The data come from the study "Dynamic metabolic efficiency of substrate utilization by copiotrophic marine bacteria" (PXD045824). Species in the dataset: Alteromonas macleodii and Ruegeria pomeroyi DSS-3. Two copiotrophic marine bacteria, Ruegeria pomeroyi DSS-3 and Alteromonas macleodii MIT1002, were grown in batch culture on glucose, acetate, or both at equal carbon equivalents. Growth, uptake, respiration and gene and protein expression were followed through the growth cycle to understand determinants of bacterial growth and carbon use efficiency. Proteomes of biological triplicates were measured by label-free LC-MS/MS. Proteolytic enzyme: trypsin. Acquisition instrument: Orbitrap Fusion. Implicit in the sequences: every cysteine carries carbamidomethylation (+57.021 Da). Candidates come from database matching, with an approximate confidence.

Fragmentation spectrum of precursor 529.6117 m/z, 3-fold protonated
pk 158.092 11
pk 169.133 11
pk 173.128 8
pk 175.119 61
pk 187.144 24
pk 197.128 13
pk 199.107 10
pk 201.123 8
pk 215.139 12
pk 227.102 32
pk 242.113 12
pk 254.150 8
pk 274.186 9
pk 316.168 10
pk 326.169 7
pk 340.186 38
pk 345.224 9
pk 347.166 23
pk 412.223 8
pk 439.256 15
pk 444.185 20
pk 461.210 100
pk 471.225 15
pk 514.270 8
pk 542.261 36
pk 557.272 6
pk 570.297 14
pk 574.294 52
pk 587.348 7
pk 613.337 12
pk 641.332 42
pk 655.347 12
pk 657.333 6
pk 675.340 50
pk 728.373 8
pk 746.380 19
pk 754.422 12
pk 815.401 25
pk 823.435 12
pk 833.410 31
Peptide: VPELMAISATLNGDR, 99%
Modifications: none
Error: -0.1 ppm
Intensity explained: 92%
Backbone bonds with an ion: 12 of 14
Protein match: MOSC domain protein (SPO0531, Q5LW12)
Protein positions: 64-78
Protein's organism: Ruegeria pomeroyi
Observed mass: 1585.813 Da
Residues whose order the peaks leave open: V1-P2, G13-D14
Ions assigned: 158.092 y1-NH3 | 169.133 a2 | 173.128 internal IS-CO | 175.119 y1 | 187.144 internal TL-CO | 197.128 b2 | 199.107 internal PE-CO | 201.123 internal IS | 215.139 internal TL | 227.102 internal PE | 316.168 internal LMA | 326.169 b3 | 340.186 internal PEL | 347.166 y3 | 439.256 b4 | 444.185 y4-NH3 | 461.210 y4 | 471.225 internal PELM | 542.261 internal PELMA | 557.272 y5-NH3 | 570.297 b5 | 574.294 y5 | 613.337 a6 | 641.332 b6 | 655.347 internal PELMAI | 657.333 y6-H2O | 675.340 y6 | 728.373 y7-H2O | 746.380 y7 | 754.422 b7 | 815.401 y8-H2O | 823.435 b8-H2O | 833.410 y8